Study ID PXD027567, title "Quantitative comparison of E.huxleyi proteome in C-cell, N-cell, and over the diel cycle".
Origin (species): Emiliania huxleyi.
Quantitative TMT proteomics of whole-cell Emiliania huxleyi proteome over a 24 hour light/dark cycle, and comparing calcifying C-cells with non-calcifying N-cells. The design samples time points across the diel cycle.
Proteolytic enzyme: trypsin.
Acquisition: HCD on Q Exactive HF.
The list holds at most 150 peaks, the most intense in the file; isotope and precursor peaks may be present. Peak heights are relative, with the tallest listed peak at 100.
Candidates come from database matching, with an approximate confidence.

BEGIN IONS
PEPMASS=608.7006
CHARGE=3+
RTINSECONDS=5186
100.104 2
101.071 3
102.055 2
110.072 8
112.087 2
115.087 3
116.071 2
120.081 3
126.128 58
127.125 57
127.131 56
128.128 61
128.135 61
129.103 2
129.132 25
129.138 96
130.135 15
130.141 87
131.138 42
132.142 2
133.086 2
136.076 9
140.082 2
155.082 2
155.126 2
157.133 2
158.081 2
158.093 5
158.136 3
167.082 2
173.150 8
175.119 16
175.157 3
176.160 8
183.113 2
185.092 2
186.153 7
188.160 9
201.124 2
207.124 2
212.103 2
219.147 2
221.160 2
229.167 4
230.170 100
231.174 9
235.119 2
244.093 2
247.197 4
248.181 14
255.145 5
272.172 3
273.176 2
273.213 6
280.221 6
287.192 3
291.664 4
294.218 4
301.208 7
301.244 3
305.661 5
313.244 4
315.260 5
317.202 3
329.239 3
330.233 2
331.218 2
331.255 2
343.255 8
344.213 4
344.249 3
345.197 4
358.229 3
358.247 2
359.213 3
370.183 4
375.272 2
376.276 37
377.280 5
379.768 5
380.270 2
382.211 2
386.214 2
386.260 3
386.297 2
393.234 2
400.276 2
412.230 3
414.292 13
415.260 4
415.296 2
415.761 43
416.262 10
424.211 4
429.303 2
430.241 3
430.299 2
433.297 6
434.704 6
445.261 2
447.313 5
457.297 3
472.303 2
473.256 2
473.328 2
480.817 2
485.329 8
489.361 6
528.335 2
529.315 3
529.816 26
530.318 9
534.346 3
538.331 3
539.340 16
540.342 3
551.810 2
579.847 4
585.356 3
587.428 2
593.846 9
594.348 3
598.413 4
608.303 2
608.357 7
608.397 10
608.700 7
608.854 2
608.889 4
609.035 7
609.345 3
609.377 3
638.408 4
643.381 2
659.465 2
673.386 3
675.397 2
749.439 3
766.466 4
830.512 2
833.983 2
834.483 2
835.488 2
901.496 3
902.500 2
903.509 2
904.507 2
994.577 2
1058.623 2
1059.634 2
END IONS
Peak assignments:
mz,ion
376.276,y1
539.340,y2
638.408,y3
766.466,y4
994.577,y6
587.428,b1
294.218,b1^2+
358.247,b2^2+
830.512,b3
415.761,b3^2+
472.303,b4^2+
1058.623,b5
529.816,b5^2+
593.846,b6^2+
643.381,b7^2+
749.439,y4-NH3
608.700,p^3+
101.071,Q immonium
136.076,Y immonium
230.170,intact tag
126.128,reporter ion
127.125,reporter ion
127.131,reporter ion
128.128,reporter ion
128.135,reporter ion
129.132,reporter ion
129.138,reporter ion
130.135,reporter ion
130.141,reporter ion
131.138,reporter ion
132.142,reporter ion isotope
231.174,intact tag isotope
377.280,y1 isotope
416.262,b3^2+ isotope
530.318,b5^2+ isotope
540.342,y2 isotope
594.348,b6^2+ isotope
609.035,p^3+ isotope
1059.634,b5 isotope
ID: [TMT6plex]-K[TMT6plex]QDLDQVYK[TMT6plex]
Match probability: 99%
Other possibilities: none close
Modified residues: a TMT 6/10/11-plex tag on the N-terminus, a TMT 6/10/11-plex tag on K1 and a TMT 6/10/11-plex tag on K9; Molecular formula: C74[13C]12H141N16[15N]3O23; Theoretical neutral mass: 1823.0761 Da; Mass error: +2.1 ppm; Bonds covered: 8 of 8; Protein: Uncharacterized protein (EMIHUDRAFT_450994, R1E1C6); Residues: 134-142; Species: Emiliania huxleyi; Observed mass: 1823.080 Da; Order not shown by the fragments: none